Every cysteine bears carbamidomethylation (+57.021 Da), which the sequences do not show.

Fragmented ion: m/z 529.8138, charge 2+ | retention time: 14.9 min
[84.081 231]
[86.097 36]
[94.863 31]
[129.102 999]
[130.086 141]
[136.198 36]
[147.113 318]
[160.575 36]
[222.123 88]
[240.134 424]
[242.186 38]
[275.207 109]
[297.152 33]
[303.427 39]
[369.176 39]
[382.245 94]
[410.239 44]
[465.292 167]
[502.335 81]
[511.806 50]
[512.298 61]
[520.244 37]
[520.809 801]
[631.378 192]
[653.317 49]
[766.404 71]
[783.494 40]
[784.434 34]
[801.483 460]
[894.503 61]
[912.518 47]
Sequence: EKGIENLKK
Chance of being right: 99%
Close rivals: none found
Mods: none; Calculated mass: 1057.6132 Da; Error: -0.1 ppm; Bonds covered: 6 of 8; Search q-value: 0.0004; From protein: ATP-dependent 6-phosphofructokinase (pfkA, A0ABM5LZW5); Location: 83-91; Organism: Bacillus atrophaeus; Observed mass: 1057.613 Da; Residues whose order the peaks leave open: G3-I4, N6-L7
Annotation: y1 at 147.11, y2 at 275.21, y4 at 502.34, y5 at 631.38, y7 at 801.48, y8^2+ at 465.29, b8 at 912.52, y1-18 at 129.10, y1-17 at 130.09, b2-18 at 240.13, b3-18 at 297.15, b4-18 at 410.24, b7-18 at 766.40, b8-18 at 894.50, precursor-18^2+ at 520.81, internal LK at 242.19, K-17 immonium at 84.08, L/I immonium at 86.10

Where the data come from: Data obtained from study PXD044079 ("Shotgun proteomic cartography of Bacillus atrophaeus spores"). The sample originates from Bacillus atrophaeus ATCC 9372. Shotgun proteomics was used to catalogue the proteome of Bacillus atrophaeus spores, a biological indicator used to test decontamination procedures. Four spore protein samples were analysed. Experimental condition: strain: ATCC 9372; material: spores; extract: SDS-PAGE single band, trypsin digest. Digestion enzyme: trypsin. Recorded on Q Exactive HF.